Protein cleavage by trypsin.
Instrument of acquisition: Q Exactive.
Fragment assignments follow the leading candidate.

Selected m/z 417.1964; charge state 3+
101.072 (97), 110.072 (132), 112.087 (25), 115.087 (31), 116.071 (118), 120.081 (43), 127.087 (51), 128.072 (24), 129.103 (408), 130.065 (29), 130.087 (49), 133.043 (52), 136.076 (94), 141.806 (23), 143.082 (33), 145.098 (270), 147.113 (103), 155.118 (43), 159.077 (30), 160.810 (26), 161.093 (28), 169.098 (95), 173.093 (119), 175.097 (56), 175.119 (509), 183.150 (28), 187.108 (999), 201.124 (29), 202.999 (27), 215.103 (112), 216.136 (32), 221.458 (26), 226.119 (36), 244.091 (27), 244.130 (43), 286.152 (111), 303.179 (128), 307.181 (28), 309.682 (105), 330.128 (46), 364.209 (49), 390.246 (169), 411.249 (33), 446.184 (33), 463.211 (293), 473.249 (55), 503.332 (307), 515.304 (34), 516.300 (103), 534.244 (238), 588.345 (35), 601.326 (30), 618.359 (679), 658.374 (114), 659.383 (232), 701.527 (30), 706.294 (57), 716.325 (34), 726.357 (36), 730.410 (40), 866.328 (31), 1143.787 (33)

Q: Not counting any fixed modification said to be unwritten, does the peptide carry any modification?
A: Yes, the peptide carries carbamidomethylation on C9.

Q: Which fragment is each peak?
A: 175.12 = y1, 303.18 = y2, 463.21 = y3, 534.24 = y4, 706.29 = y6, 216.14 = b2, 473.25 = b4, 716.33 = b7, 286.15 = y2-17, 446.18 = y3-17, 244.09 = AGD internal, 101.07 = imm. Q, 112.09 = imm. R-17, 133.04 = imm. C(cam)

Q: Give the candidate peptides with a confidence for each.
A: KSWAAGDAC(+57.02)QR (high)

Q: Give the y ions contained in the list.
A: y1, y2, y3, y4 and y6.

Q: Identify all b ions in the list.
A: b2, b4 and b7.